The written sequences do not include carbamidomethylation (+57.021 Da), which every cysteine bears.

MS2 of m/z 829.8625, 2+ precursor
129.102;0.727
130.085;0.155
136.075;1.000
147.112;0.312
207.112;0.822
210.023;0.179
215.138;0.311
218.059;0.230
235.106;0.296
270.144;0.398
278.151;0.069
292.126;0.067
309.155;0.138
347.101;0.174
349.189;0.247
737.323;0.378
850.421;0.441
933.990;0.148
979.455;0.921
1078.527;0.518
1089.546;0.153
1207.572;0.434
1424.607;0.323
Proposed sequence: YAGCEVEICEVAMK - 0.99
Formula: C69H111N17O24S3
Precursor error: -2.7 ppm
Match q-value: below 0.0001
Protein: Glutathione S-transferase family protein (PP_2023, Q88LB2)
Taxon: Pseudomonas putida
Order not fixed by the main ion series: Y1-A2, C9-V11
Identified fragments: 147.112 = y1, 278.151 = y2, 349.189 = y3, 737.323 = y6, 850.421 = y7, 979.455 = y8, 1078.527 = y9, 1207.572 = y10, 1424.607 = y12, 235.106 = b2, 292.126 = b3, 129.102 = y1-H2O, 130.085 = y1-NH3, 207.112 = a2, 218.059 = internal GC, 347.101 = internal GCE, 136.075 = imm. Y

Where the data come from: The sample was taken from Pseudomonas putida KT2440. Proteins were cut into peptides with trypsin. The instrument used was LTQ Orbitrap XL.